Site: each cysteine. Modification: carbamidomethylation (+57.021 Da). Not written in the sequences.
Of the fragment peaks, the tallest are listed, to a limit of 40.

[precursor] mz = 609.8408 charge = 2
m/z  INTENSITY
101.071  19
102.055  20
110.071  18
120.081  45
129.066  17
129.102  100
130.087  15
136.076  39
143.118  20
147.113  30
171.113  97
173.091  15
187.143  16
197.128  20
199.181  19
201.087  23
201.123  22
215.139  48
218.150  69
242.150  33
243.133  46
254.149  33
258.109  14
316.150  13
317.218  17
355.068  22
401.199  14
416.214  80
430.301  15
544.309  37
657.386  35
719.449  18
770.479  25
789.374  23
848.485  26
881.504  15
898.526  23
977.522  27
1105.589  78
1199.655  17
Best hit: IGAEEFAALVKA
Match probability: 99%
Competing matches: none close
Formula: C56H91N13O17
Precursor mass error: +1.2 ppm
Explained intensity: 42%
Bond coverage: 8 of 11
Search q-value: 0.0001
Protein: Parvalbumin (pvalb1, Q804W0)
Protein's organism: Danio rerio
Precursor neutral mass: 1217.667 Da
Annotated peaks: b2 171.113; y11 1105.589; y2 218.150; immonium F 120.081; b3 242.150; y9 977.522; y8 848.485; b8 789.374; y2-NH3 201.123; a2 143.118; immonium E 102.055; y7 719.449; y3 317.218; y4 430.301; internal-GAE 258.109

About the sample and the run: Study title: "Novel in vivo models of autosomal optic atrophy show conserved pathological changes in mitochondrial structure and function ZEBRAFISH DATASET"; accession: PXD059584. organism=Danio rerio. Conditions of this sample: material: larval heads. The protease here was trypsin. Acquisition instrument: Q Exactive. Fragments with a clear isotope pattern were recalculated as singly charged ions.